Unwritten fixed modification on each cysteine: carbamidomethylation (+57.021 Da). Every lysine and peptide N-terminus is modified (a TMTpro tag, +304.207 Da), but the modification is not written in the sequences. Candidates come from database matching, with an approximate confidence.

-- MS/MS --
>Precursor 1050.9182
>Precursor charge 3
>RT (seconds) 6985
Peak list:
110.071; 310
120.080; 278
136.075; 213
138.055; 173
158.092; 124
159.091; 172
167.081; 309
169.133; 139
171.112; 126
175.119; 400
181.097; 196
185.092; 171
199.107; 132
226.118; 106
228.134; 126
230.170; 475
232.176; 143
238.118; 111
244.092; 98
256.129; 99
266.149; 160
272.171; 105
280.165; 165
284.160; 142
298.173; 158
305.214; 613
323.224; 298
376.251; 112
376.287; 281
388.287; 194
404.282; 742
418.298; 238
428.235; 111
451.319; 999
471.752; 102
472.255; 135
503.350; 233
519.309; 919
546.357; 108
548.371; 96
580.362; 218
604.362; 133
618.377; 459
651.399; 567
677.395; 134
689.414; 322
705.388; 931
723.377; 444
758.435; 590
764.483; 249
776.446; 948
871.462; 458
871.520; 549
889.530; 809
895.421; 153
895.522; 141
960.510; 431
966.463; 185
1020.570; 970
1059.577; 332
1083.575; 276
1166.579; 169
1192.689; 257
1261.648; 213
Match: VVDASIMPSVVSGNLNAPTVMIAEK (prob. 0.99)
Chemical formula: C126[13C]14H238N30[15N]4O42S2; Calculated monoisotopic mass: 3149.7325 Da; Error: +0.1 ppm; Explained intensity: 54%; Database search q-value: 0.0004; Observed mass: 3149.733 Da
Peak identities: 167.081 -> int(PS-H2O); 171.112 -> int(PT-CO); 181.097 -> int(PT-H2O); 185.092 -> int(PS); 199.107 -> int(PT); 228.134 -> int(NL); 266.149 -> int(PSV-H2O); 280.165 -> int(PTV-H2O); 284.160 -> int(PSV); 298.173 -> int(PTV); 305.214 -> tag ion; 376.287 -> a1; 404.282 -> b1; 451.319 -> y1; 503.350 -> b2; 580.362 -> y2; 618.377 -> b3; 651.399 -> y3; 689.414 -> b4; 758.435 -> b5-H2O; 764.483 -> y4; 776.446 -> b5; 871.520 -> b6-H2O; 889.530 -> b6; 895.522 -> y5; 1020.570 -> b7; 1192.689 -> y8

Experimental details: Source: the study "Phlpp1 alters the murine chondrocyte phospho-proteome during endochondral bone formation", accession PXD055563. The sample was prepared from Mus musculus. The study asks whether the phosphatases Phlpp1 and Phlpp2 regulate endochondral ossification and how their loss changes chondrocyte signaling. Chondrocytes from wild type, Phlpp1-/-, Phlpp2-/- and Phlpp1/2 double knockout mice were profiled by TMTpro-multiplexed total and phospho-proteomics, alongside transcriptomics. Sample conditions: material: chondrocytes; extract: total protein (unenriched); fraction: 01. The protease here was trypsin. The instrument used was Orbitrap Fusion Lumos.